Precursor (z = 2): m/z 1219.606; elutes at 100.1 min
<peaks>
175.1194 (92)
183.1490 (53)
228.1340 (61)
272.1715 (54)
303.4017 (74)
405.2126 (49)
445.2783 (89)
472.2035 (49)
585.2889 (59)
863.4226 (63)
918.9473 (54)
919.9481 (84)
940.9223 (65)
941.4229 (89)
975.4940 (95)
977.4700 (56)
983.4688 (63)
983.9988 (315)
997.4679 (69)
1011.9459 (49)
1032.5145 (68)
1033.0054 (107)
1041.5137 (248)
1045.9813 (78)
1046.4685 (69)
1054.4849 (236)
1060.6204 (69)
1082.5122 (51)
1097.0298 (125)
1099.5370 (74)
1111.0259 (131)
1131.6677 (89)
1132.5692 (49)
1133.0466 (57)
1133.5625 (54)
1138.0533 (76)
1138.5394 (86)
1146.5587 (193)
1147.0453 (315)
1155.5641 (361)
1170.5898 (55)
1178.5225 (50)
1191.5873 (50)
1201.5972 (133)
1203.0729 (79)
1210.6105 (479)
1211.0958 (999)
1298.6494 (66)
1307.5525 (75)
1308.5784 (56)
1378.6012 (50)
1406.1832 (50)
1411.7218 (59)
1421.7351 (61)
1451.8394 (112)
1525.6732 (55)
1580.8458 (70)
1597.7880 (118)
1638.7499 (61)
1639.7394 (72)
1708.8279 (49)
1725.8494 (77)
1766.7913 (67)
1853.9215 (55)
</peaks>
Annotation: y4 (445.2783), y9 (1060.6204), y10 (1131.6677), y14 (1597.7880), y15 (1725.8494), y15++ (863.4226), y16 (1853.9215), y17++ (983.9988), y18++ (1041.5137), y20++ (1155.5641), b5 (472.2035), b6 (585.2889), b11 (1178.5225), b12 (1307.5525), b13 (1378.6012), b14 (1525.6732), b15 (1638.7499), b16 (1766.7913), y15-NH3 (1708.8279), y16-NH3++ (918.9473), y17-NH3++ (975.4940), y18-H2O++ (1032.5145), y18-NH3++ (1033.0054), y20-H2O++ (1146.5587), y20-NH3++ (1147.0453), precursor-H2O++ (1210.6105), precursor-NH3++ (1211.0958), internal-NL (228.1340), b15 13C (1639.7394)
Assignment: GAIDDLQQGELEAFIQNLNLAK + a calcium ion in place of two protons (+37.947 Da) (site open) (confidence 90%)
Neutral mass: 2437.197 Da

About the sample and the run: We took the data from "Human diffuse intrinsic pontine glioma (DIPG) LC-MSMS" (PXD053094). Organism(s): Homo sapiens. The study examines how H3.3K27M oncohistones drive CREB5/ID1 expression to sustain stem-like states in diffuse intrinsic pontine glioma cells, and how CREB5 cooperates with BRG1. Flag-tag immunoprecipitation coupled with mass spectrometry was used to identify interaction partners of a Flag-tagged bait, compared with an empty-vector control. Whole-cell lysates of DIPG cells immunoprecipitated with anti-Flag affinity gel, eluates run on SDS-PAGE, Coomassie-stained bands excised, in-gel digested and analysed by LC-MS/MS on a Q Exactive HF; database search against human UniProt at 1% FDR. The sample: material: anti-Flag immunoprecipitate from whole-cell lysate; extract: Flag affinity pull-down, SDS-PAGE gel bands. The peptides result from digestion with trypsin. Note that the data were acquired on Q Exactive HF with HCD fragmentation.